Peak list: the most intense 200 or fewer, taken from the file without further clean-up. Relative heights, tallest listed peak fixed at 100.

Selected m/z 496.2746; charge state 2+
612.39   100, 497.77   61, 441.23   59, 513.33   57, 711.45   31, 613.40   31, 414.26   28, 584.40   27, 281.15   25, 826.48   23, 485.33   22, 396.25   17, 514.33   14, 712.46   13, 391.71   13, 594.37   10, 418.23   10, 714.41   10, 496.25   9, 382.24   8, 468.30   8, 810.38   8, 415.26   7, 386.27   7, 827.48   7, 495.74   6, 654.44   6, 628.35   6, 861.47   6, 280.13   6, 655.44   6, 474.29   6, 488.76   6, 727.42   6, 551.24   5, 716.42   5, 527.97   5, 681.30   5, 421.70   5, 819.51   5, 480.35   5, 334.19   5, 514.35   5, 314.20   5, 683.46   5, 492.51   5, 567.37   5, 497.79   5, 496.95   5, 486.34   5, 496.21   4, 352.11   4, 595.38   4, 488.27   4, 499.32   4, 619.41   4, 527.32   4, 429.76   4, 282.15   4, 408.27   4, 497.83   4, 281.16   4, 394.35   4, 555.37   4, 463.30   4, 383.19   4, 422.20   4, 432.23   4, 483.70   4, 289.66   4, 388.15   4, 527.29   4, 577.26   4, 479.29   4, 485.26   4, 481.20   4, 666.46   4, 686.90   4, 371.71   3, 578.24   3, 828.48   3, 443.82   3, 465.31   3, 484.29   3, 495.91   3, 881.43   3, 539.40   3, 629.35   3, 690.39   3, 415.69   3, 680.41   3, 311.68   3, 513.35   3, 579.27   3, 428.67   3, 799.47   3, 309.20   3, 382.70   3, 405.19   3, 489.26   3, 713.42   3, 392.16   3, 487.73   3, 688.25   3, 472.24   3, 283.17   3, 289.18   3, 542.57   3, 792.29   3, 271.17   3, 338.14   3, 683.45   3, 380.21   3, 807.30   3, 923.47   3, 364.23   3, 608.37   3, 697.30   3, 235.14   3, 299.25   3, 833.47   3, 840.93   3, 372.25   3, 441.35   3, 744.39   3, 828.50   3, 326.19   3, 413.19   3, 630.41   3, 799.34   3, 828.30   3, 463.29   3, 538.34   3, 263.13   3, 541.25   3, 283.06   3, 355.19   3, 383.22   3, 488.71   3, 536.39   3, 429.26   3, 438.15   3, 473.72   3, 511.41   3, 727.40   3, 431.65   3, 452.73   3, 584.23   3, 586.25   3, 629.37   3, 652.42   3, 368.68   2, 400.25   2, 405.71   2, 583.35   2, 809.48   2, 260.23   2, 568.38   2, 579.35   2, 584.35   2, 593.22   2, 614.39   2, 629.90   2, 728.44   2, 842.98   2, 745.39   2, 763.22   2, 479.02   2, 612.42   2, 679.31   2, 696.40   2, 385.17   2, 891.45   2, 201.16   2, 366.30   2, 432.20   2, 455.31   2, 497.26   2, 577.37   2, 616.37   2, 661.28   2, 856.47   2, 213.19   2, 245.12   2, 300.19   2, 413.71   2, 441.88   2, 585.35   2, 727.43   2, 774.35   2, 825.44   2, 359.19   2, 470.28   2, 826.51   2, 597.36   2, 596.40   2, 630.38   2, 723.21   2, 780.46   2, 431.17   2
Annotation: y2 281.15; y3 380.21; y4 479.29; b4 414.26; b5 513.33; b6 612.39; b7 711.45; b8 826.48; b4-H2O 396.25; b6-H2O 594.37; a5 485.33; a6 584.40; b4 13C 415.26; b7 13C 712.46
Match: GDKLVVVDF
Estimated confidence: confident
Modified residues: none | Chemical formula: C46H74N10O14 | Precursor mass error: -4.0 ppm | Share of listed intensity explained: 31% | Cleavages seen: 5 of 8 | Specificity: one end was not made by the enzyme

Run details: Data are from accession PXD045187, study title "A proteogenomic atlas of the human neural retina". The analysed material came from Homo sapiens. Sample details: material: neural retina; clinical group: healthy (no visual impairment). The digesting enzyme was chymotrypsin. Acquired on timsTOF Pro 2. Expect fragment mass errors of up to 0.5 m/z.